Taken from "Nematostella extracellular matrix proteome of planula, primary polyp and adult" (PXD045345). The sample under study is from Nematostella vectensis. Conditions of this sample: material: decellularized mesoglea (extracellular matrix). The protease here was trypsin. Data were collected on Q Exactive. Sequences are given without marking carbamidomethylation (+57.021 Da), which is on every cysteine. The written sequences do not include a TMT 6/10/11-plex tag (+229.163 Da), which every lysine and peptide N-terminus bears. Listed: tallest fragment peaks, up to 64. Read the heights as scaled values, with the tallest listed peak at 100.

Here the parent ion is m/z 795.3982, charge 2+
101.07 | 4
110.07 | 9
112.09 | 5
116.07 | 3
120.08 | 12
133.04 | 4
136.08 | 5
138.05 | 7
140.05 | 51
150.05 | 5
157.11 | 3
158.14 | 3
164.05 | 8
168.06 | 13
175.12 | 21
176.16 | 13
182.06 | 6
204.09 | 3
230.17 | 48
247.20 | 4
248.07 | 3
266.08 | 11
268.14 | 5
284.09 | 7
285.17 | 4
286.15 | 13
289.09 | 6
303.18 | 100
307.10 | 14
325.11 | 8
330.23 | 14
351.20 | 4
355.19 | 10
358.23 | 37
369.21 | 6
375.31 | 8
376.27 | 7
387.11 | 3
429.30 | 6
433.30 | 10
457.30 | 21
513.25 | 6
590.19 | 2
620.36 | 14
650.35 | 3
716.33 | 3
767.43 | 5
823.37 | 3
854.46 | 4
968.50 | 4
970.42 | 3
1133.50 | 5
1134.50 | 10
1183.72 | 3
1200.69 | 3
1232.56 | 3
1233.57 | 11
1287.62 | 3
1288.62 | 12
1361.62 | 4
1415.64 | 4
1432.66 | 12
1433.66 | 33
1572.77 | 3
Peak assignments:
imm(Q): 101.07
imm(R-NH3): 112.09
imm(F): 120.08
imm(Y): 136.08
y1-H2O: 157.11
y1: 175.12
whole tag: 230.17
y2-H2O: 285.17
y2-NH3: 286.15
y2: 303.18
a1: 330.23
b1: 358.23
a2: 429.30
b2: 457.30
b3: 620.36
b4: 767.43
y7: 823.37
b5: 854.46
b6: 968.50
y9: 1133.50
y10: 1232.56
b9: 1287.62
Plausible peptides:
  QVYFSNFGDQR - 0.99
Elemental formula: C69[13C]4H105N18[15N]O21 | Error: -1.2 ppm | Intensity explained: 50% | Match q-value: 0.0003 | Source protein: Peptidase S9 prolyl oligopeptidase catalytic domain-containing protein (NEMVEDRAFT_v1g163628, A7RWV1) | Precursor neutral mass: 1588.782 Da